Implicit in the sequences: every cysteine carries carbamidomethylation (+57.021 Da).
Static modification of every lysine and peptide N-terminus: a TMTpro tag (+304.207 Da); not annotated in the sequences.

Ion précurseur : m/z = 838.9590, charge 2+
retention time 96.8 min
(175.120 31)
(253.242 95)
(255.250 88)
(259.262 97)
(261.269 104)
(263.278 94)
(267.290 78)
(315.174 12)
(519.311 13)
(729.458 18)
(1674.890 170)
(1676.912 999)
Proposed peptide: VDAGGEDVILQTR - 0.90
Modified residues: only the fixed ones; Theoretical neutral mass: 1675.9066 Da; Share of listed intensity explained: 59%; Cleavages seen: 3 of 12; Source protein: Ubiquitin-like-conjugating enzyme ATG3 (Atg3, G3H088); Measured neutral mass: 1675.903 Da; Order not shown by the fragments: V1-D2, A3-D7, V8-T12
What each peak is: 175.120: y1 +R | 729.458: y6 | 519.311: b2 +VD | 1676.912: precursor

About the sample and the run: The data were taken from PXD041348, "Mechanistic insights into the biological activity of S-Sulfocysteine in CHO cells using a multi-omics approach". Sample: Cricetulus griseus. Experimental condition: run type: fraction series; strain: CHO-K1 GS; material: cells; extract: tryptic peptides, high pH reversed-phase fraction; fraction: fraction 1. Digestion was done with trypsin. Spectrometer: timsTOF Pro.